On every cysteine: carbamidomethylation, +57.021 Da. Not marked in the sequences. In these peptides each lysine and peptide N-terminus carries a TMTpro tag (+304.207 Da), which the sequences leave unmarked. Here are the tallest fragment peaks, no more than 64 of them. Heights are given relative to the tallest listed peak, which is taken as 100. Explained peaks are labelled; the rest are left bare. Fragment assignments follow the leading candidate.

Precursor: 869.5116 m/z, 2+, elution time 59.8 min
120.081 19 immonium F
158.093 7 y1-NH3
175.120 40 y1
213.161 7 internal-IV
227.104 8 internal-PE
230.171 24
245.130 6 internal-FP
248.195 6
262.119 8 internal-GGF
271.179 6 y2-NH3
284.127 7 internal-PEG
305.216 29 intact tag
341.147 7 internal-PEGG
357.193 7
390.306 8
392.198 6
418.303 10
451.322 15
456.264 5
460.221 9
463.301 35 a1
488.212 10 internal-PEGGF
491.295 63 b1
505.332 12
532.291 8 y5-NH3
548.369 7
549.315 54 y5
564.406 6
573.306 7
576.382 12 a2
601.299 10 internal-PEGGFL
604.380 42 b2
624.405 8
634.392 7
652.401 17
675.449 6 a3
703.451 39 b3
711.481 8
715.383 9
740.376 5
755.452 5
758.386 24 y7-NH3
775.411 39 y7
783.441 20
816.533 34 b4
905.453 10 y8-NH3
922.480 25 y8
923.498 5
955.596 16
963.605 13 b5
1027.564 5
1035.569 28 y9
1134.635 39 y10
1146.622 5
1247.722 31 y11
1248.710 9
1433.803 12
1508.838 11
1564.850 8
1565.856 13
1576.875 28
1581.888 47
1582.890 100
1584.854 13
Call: WIVLFPEGGFLR 0.99
PTMs: only the fixed ones | Chemical formula: C80[13C]7H129N17[15N]2O18 | Mass error: +8.5 ppm | Share of listed intensity explained: 58% | Backbone bonds with an ion: 7 of 11 | Measured neutral mass: 1737.009 Da | Residues the ladder does not order: P6-E7, G8-L11
Looks chimeric with: LSFMPFFLK, 2+, precursor 869.52. Ions: y1 451.322, b2 505.332, y2 564.406, b3 652.401, b4 783.441, y5 955.596, b6 1027.564

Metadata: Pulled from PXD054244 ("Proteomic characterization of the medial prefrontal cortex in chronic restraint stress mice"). In terms of species, the sample is from Mus musculus. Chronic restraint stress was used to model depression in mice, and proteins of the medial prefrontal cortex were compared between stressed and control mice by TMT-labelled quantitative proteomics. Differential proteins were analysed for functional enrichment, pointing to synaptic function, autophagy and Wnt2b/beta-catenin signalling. Conditions of this sample: material: medial prefrontal cortex. The protease here was trypsin. Acquisition was done on Orbitrap Fusion Lumos.